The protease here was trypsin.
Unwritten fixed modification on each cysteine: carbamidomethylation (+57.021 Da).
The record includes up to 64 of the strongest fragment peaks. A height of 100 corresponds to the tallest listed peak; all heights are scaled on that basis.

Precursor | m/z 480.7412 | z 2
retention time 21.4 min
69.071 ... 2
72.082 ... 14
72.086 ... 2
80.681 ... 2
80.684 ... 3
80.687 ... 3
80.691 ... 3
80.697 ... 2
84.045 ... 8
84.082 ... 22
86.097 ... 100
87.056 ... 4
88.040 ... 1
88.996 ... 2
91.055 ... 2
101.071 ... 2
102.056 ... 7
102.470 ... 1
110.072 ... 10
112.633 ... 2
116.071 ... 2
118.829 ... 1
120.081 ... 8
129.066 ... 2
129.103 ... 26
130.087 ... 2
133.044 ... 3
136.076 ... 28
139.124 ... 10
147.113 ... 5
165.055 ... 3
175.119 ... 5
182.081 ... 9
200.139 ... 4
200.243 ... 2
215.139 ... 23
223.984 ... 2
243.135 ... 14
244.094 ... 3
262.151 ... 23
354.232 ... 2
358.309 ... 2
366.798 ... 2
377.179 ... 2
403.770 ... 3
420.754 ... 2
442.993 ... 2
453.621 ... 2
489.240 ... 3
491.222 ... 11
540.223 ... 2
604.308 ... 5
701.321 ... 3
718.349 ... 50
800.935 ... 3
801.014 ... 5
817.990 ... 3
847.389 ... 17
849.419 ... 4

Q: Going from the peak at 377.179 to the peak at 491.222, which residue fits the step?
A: The gap amounts to 114.043; the matching residue is asparagine (N) at residue mass 114.043.

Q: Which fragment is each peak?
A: imm E-H2O (84.045) | imm L/I (86.097) | imm N (87.056) | imm D (88.040) | imm E (102.056) | y1 (175.119) | a2 (215.139) | b2 (243.135) | EN internal (244.094) | y2 (262.151) | y3 (377.179) | y4 (491.222) | y5 (604.308) | y6-NH3 (701.321) | y6 (718.349) | y7 (847.389)

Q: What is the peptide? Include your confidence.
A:
- IENINDSR: very strong

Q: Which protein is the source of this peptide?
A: SH2 domain-containing protein (A0A5K4FAP3), residues 1024 to 1031; it is shared, with other genes numbering 1.